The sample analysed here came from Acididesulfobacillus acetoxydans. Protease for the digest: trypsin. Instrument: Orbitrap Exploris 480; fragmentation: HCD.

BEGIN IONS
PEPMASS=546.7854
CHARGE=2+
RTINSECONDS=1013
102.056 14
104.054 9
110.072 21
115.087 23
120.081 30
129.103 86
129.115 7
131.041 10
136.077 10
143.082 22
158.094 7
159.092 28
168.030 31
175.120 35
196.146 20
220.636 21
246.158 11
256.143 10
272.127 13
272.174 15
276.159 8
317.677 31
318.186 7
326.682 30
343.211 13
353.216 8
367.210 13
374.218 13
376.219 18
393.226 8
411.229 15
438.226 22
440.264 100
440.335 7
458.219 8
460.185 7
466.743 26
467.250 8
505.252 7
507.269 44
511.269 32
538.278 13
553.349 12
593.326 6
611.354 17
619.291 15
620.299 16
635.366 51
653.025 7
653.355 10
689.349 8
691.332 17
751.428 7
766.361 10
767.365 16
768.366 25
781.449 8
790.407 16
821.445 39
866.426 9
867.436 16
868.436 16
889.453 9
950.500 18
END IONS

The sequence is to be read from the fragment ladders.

The uncharged mass of the precursor at m/z 546.7854 (2+) is 1091.556 Da.

From the C-terminus, the y series, with water plus one proton (19.018) as its origin:
y1 175.120: +156.102 = R
y3 393.226: +218.106 = tentatively A + F, order unknown
y4 507.269: +114.043 = N
y5 635.366: +128.097 = K
y6 821.445: +186.079 = W
y7 950.500: +129.055 = E
Gap from the last y ion to MH+: 142.06 = a mass that would fit A + A

b series, reading in from the N-terminus, initial value a proton (1.007):
b2 143.082: +142.075 = a mass that would fit A + A
b3 272.127: +129.045 = E

What the steps support is <gap 142.075>EWKN<gap 218.106>R; they leave the rest open.

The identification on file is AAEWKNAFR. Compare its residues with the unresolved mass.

AA weighs 142.074, for the gap of 142.075.
AF weighs 218.106, for the gap of 218.106.
Whole peptide: calculated 1091.551 Da, measured 1091.556.

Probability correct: 0.99
Explained peaks: [(175.120, "y1"), (393.226, "y3"), (507.269, "y4"), (635.366, "y5"), (318.186, "y5 2+"), (821.445, "y6"), (411.229, "y6 2+"), (950.500, "y7"), (511.269, "y8 2+"), (143.082, "b2"), (272.127, "b3"), (158.094, "y1-NH3"), (466.743, "y7-H2O 2+"), (115.087, "a2"), (538.278, "precursor-NH3 2+"), (102.056, "immonium E"), (120.081, "immonium F"), (129.115, "immonium R"), (159.092, "immonium W")]